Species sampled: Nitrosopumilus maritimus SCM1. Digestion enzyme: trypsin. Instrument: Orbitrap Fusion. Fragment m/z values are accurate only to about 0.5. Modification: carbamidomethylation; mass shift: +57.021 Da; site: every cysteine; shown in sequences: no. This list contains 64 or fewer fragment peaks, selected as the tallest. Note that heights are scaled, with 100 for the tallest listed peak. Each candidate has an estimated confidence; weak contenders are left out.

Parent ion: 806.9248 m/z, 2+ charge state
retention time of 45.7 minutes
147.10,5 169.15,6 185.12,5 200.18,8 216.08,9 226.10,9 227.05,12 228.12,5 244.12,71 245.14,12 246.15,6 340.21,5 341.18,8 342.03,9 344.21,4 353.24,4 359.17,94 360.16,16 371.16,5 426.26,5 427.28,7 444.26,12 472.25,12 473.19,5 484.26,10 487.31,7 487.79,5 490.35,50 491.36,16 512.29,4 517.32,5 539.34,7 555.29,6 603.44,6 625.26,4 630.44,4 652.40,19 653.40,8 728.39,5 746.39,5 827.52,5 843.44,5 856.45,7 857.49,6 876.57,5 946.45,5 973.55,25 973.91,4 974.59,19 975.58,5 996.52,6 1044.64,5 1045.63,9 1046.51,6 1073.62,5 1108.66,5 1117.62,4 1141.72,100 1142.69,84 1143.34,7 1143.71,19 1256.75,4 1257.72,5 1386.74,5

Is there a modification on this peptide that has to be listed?
Nope.

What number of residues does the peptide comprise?
Peptide length = 14 residues.

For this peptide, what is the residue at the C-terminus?
Lysine, K.

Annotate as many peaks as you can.
y1 +K at 147.10, y4 +PFV at 490.35, y5 +I at 603.44, y7 +SW at 876.57, y8 +P at 973.55, y8^2 at 487.31, y9 +A at 1044.64, y10 +P at 1141.72, b2 +NE at 244.12, b3 +D at 359.17, b4 +I at 472.25, b2-H2O at 226.10, b2-NH3 at 227.05, b3-H2O at 341.18, b3-NH3 at 342.03, a2 at 216.08, a4 at 444.26, b3 13C at 360.16, b4 13C at 473.19, y4 13C at 491.36, y10 13C at 1142.69

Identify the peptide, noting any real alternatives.
NEDIPAPSWIPFVK
Confidence in the match: almost certain

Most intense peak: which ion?
The signal at m/z 1141.72 corresponds to y10, namely the last 10 residues (PAPSWIPFVK), charge 1+.

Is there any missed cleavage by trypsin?
The peptide contains none.

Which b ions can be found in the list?
b2, b3 and b4.

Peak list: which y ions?
y1, y4, y5, y7, y8, y9 and y10.